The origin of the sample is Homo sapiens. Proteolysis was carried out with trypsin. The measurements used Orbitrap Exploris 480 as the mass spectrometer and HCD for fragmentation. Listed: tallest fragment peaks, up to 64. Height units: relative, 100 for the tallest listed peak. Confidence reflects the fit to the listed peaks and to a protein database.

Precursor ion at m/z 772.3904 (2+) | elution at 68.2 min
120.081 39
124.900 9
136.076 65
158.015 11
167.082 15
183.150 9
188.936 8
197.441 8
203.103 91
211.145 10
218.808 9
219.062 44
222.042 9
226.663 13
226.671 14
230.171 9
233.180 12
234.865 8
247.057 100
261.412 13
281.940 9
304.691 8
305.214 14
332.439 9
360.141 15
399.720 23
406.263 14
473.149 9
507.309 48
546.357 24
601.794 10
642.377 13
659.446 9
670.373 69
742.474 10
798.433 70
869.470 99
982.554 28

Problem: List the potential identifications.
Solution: [+304.2071]-TTYQALPC[+45.9877]LPS (0.99)

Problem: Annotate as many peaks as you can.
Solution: {"136.076": "imm(Y)", "183.150": "int LP-CO", "203.103": "y2", "211.145": "int LP", "219.062": "int PC[+45.9877]-CO", "247.057": "int PC[+45.9877]", "305.214": "cleaved tag", "360.141": "int LPC[+45.9877]", "406.263": "b1", "507.309": "b2", "642.377": "a3", "670.373": "b3", "798.433": "b4", "869.470": "b5", "982.554": "b6"}

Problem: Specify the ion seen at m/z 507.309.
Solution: The identity of the m/z 507.309 peak is b2: the first 2 residues (TT), charge 1+.

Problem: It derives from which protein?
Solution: Coatomer subunit alpha (COPA, P53621), residues 968 to 978.